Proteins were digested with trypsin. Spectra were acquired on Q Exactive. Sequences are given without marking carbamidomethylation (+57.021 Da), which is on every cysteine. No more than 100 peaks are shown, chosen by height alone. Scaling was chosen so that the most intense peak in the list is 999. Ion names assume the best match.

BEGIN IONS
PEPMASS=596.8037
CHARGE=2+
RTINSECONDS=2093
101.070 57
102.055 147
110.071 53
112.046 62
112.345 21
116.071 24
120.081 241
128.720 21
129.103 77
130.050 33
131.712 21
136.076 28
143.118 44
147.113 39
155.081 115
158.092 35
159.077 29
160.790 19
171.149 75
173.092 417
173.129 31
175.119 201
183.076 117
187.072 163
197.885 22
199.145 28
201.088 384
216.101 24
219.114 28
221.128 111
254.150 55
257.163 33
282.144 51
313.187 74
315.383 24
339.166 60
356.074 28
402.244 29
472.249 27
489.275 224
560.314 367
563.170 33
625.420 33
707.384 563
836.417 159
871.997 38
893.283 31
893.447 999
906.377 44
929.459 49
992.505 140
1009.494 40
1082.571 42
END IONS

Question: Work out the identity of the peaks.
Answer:
175.119	y1 +R
402.244	y3 +QV
489.275	y4 +S
560.314	y5 +A
707.384	y6 +F
836.417	y7 +E
893.447	y8 +G
992.505	y9 +V
201.088	b2 +EA
158.092	y1-NH3
257.163	y2-NH3
472.249	y4-NH3
183.076	b2-H2O
282.144	b3-H2O
339.166	b4-H2O
102.055	a1
173.092	a2
159.077	internal AS
187.072	internal GE
219.114	internal FA
101.070	immonium Q
120.081	immonium F

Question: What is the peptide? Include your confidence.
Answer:
  EAVGEFASQVR	0.99

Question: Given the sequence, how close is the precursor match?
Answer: The expected m/z is 596.8015, making the error +3.7 ppm.

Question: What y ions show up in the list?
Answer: y1, y3, y4, y5, y6, y7, y8 and y9.

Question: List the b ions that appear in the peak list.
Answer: b2.